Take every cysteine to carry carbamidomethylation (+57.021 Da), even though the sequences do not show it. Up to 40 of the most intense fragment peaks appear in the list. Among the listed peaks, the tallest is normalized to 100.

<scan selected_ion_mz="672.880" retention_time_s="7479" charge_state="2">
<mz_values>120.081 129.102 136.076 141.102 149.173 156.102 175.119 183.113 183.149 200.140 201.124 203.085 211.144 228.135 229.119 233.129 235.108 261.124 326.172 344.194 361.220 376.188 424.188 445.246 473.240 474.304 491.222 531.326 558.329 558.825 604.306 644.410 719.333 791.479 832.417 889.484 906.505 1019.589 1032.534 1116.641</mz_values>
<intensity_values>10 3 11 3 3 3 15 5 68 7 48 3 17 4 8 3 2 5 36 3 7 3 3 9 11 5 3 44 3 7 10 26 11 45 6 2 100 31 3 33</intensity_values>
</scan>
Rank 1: DIPIDFLGLSVR (99%)
Modified residues: none; Calculated mass: 1343.7449 Da; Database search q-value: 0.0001
Fragment matches:
y8: 906.505
int(IP-28): 183.149
a2: 201.124
y7: 791.479
y5: 531.326
b3: 326.172
y10: 1116.641
y9: 1019.589
y6: 644.410
int(IP): 211.144
y1: 175.119
int(PIDF): 473.240
F immonium: 120.081
y8-17^2: 445.246
b2: 229.119
y3: 361.220
y10^2: 558.825
y4: 474.304
y3-17: 344.194
int(IDF): 376.188
y8-17: 889.484
Apparently also in the isolation window: MAITPYYFSLIDLNSDR, charge 3, m/z 673.67; its peaks: b2 203.085, y4 491.222, y5 604.306, y6 719.333, y7 832.417, y9 1032.534

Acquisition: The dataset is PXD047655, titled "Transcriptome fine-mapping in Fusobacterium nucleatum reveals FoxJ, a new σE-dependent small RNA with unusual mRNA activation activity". The analysed material came from Fusobacterium nucleatum subsp. nucleatum ATCC 23726. Sample conditions: strain: ATCC 23726; material: cells; genome: NZ_CP028109.1. The protein sample was treated with trypsin for digestion. How were the spectra acquired? On Orbitrap Fusion, using HCD.